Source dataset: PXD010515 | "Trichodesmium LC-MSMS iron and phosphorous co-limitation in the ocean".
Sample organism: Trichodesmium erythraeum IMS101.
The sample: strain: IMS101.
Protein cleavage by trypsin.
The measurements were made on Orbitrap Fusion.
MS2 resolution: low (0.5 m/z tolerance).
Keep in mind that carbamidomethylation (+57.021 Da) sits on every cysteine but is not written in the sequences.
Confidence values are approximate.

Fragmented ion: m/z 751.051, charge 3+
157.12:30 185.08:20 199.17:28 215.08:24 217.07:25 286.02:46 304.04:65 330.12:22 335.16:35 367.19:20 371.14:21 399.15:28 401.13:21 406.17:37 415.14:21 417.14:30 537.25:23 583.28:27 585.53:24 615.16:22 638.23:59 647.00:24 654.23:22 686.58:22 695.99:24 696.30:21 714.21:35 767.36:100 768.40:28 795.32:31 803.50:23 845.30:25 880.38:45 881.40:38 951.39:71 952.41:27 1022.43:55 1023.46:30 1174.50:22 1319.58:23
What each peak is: 185.08 (b2-H2O), 217.07 (y2-NH3), 286.02 (b3-H2O), 304.04 (b3), 335.16 (y3), 399.15 (b4-H2O), 406.17 (y4), 417.14 (b4), 537.25 (y5), 615.16 (b6-H2O or b12^2+), 638.23 (y6), 686.58 (b14^2+), 767.36 (y7), 768.40 (y7 iso1), 845.30 (b8), 880.38 (y8), 951.39 (y9), 952.41 (y9 iso1), 1022.43 (y10), 1023.46 (y10 iso1), 1319.58 (y13)
Proposed sequence: SDTISELVSPTVAALETMATSK
Assignment confidence: secure
Molecular formula: C95H163N23O37S; Monoisotopic mass: 2250.1301 Da; Bonds covered: 12 of 21; Measured neutral mass: 2250.131 Da; Order not shown by the fragments: S1-T3, S5-V8, P10-V12, T20-K22